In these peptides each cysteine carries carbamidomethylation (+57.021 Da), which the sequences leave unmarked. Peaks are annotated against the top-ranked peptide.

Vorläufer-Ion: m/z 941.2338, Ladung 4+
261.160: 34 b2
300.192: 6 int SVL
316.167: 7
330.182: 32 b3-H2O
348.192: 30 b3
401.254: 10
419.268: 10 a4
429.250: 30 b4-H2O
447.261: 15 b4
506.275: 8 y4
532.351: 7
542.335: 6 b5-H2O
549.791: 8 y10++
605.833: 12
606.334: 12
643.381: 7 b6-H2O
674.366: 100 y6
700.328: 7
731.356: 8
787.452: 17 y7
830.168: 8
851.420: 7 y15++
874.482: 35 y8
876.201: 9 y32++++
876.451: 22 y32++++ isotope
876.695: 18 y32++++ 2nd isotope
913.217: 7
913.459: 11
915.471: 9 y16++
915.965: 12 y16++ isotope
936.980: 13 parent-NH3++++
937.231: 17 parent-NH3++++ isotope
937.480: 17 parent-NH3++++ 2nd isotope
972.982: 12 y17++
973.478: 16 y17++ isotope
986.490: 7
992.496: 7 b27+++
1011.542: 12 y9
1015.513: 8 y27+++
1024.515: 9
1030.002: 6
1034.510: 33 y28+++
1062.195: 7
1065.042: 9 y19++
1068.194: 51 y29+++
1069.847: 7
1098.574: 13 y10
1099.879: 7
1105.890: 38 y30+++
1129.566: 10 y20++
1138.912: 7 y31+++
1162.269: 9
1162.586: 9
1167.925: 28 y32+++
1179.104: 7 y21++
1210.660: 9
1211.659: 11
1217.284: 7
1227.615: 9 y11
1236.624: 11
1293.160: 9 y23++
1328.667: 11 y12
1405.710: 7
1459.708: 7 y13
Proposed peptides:
  LFSVLTGTDDKLDVEALDKELMTESHSIPASMLR | 99%
Modifications: none; Calculated mass: 3760.8903 Da; Intensity explained: 80%; Source protein: Glycine dehydrogenase (decarboxylating) (gcvP, Q7N199); Location: 436-469; Taxon: Photorhabdus laumondii

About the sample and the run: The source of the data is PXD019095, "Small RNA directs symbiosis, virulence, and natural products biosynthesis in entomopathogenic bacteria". Taxonomy: Photorhabdus laumondii. Enzymatic digestion was performed using trypsin. Acquisition was done on Q Exactive.